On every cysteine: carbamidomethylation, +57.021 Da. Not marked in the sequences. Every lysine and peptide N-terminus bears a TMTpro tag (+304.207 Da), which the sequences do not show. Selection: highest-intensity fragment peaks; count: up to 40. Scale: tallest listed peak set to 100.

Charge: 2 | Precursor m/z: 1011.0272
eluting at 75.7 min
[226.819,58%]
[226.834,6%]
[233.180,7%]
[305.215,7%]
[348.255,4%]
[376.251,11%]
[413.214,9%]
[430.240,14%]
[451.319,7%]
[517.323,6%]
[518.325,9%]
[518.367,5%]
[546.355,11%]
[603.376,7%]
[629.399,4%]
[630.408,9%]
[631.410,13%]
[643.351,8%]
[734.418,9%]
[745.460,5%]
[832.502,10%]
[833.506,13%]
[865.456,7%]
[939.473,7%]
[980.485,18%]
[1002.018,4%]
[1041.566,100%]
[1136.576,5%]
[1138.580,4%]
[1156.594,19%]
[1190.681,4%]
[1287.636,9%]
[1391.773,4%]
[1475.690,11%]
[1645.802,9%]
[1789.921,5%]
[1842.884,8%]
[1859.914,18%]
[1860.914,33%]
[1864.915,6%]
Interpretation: AGLGMMDGVLENVPSAR [firm]
Mods: only the fixed ones
Chemical formula: C79[13C]7H146N22[15N]2O27S2
Calculated monoisotopic mass: 2020.0406 Da
Cleavages seen: 9 of 16
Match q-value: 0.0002
Measured neutral mass: 2020.040 Da
Order taken from the database: G2-L3, G8-V9, L10-E11, N12-V13, P14-R17
Peaks accounted for: whole tag 305.215 | a(1) 348.255 | b(1) 376.251 | y(4)-NH3 413.214 | y(4) 430.240 | b(3) 546.355 | b(4) 603.376 | y(6) 643.351 | b(5) 734.418 | b(6) 865.456 | b(7) 980.485 | prec-H2O++ 1002.018 | y(10) 1041.566 | b(9) 1136.576 | y(11)-H2O 1138.580 | y(11) 1156.594 | y(12) 1287.636 | y(14) 1475.690 | y(16) 1645.802

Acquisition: Protein cleavage by trypsin. These spectra were measured on Orbitrap Fusion Lumos.